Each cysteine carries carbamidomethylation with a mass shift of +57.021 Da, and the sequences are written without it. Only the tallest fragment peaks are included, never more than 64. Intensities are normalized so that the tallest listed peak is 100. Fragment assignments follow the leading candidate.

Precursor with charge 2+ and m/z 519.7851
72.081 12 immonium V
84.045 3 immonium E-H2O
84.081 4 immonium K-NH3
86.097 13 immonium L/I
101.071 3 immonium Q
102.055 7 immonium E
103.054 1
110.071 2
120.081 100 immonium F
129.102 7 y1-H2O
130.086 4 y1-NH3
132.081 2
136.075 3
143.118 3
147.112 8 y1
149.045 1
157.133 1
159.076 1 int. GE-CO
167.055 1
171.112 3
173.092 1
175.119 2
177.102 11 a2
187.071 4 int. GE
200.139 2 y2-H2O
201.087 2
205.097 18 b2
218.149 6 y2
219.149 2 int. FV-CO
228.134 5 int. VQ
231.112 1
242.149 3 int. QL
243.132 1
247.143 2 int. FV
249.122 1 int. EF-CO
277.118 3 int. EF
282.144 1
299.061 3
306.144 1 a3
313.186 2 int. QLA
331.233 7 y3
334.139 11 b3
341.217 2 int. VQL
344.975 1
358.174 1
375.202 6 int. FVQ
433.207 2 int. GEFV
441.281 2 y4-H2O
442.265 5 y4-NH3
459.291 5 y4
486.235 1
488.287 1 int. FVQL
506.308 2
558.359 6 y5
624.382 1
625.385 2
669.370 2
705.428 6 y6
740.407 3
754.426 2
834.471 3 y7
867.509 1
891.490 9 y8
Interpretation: FGEFVQLAK
Estimated confidence: near certain
Chemical formula: C50H75N11O13
Calculated mass: 1037.5546 Da
Precursor error: +1.0 ppm
Backbone bonds with an ion: 8 of 8
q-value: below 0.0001
Source protein: Phosphoenolpyruvate/phosphate translocator (Tpt1, Q84XB7)
Protein's organism: Phaeodactylum tricornutum
Measured neutral mass: 1037.556 Da
Order taken from the database: none

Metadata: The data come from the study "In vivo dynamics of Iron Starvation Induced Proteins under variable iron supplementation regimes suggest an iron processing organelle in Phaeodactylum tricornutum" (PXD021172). Origin (species): Phaeodactylum tricornutum. Experimental condition: material: cells. Cleavage enzyme: trypsin. Measured on Q Exactive Plus.